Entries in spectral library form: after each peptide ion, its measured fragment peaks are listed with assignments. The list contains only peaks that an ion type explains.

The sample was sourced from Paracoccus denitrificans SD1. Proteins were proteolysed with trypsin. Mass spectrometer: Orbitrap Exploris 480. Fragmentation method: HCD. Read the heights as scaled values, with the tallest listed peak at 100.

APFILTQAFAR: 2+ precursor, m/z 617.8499
86.097	34	immonium L/I
101.071	4	immonium Q
120.081	49	immonium F
141.102	39	a2
169.097	53	b2
175.119	13	y1
217.133	22	internal-PF-CO
233.165	16	internal-FI-CO
245.128	38	internal-PF
261.159	6	internal-FI
316.165	49	b3
358.212	25	internal-PFI
393.224	7	y3
401.255	18	a4
429.249	15	b4
464.261	9	y4
471.298	6	internal-PFIL
582.335	8	y10++
592.319	14	y5
693.367	71	y6
806.452	100	y7
919.534	56	y8
1066.604	47	y9
Match probability: 99%

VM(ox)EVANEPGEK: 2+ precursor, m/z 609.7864
147.113	13	y1
183.113	24	b2-CH4SO
247.111	68	b2
249.090	11	internal-M(ox)E-CO
277.085	19	internal-M(ox)E
284.124	13	internal-EPG
312.154	12	b3-CH4SO
358.141	4	b3-H2O
376.154	56	b3
412.217	7	y4-H2O
430.230	100	y4
528.256	14	b5-H2O
541.260	6	y5-H2O
542.246	6	y5-NH3
559.274	5	y5
560.255	6	y10++
577.786	24	prec-CH4SO++
673.312	18	y6
744.352	68	y7
843.419	44	y8
954.449	8	y9-H2O
972.461	87	y9
Match probability: 99%

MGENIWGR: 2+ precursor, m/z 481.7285
86.097	16	immonium L/I
87.056	5	immonium N
102.055	10	immonium E
104.053	100	immonium M
159.092	4	immonium W
161.074	10	a2
175.119	14	y1
187.071	7	internal-GE
189.069	24	b2
232.140	23	y2
301.114	6	internal-GEN
318.112	8	b3
401.194	4	y3-NH3
415.128	3	b4-NH3
418.220	42	y3
432.156	4	b4
531.304	13	y4
628.316	3	y5-NH3
645.346	23	y5
774.388	14	y6
813.396	3	y7-H2O
814.384	5	y7-NH3
831.410	56	y7
Match probability: 99%

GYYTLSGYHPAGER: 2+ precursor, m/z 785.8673
110.072	6	immonium H
136.076	87	immonium Y
175.119	13	y1
193.097	29	a2
221.092	21	b2
237.123	8	internal-YT-CO
247.108	11	internal-YT-H2O
265.118	14	internal-YT
361.182	7	y3
384.155	21	b3
432.221	4	y4
467.192	25	b4-H2O
485.202	21	b4
487.228	12	y9++
512.247	5	y5-NH3
529.273	82	y5
535.260	5	y10-NH3++
543.770	13	y10++
580.277	9	b5-H2O
594.294	22	y11++
666.331	36	y6
675.826	12	y12++
776.857	4	prec-H2O++
777.361	5	prec-NH3++
829.395	16	y7
886.416	51	y8
955.438	4	y9-H2O
956.424	6	y9-NH3
973.448	100	y9
1042.461	11	b9
1086.532	37	y10
1187.581	34	y11
1350.647	8	y12
Match probability: 99%